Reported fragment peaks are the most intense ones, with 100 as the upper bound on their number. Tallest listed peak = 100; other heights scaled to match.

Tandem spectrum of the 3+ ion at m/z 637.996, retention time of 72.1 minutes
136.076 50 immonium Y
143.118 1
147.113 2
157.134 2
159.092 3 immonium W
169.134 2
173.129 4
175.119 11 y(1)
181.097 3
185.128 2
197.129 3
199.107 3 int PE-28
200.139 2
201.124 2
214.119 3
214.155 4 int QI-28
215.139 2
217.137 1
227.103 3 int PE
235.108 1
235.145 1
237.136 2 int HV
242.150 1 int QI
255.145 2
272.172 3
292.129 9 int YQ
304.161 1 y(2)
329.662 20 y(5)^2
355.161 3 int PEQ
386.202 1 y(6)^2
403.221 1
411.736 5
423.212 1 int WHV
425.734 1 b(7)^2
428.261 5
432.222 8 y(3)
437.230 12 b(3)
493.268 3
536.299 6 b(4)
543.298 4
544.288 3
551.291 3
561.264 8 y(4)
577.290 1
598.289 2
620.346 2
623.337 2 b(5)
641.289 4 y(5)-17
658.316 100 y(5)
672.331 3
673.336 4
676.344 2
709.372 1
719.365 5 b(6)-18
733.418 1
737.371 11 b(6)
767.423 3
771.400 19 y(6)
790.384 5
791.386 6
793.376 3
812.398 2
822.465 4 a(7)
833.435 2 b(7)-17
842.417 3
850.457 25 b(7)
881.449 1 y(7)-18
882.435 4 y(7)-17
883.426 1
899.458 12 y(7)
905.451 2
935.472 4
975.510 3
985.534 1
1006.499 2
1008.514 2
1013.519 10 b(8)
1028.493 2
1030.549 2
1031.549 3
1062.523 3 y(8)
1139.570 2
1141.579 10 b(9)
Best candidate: IWHVSNLYQIPEQER, almost certain, 99%
PTMs: none; Theoretical neutral mass: 1910.9639 Da; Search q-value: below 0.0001; Precursor neutral mass: 1910.966 Da; Order not shown by the fragments: I1-H3

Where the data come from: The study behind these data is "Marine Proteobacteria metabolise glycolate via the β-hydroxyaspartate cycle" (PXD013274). Derived from Paracoccus denitrificans PD1222. Conditions of this sample: strain: PD1222; material: cells; time: mid-exponential phase; extract: SDS lysate, tryptic peptides (SP3). For digestion, trypsin was used. Recorded on Q Exactive.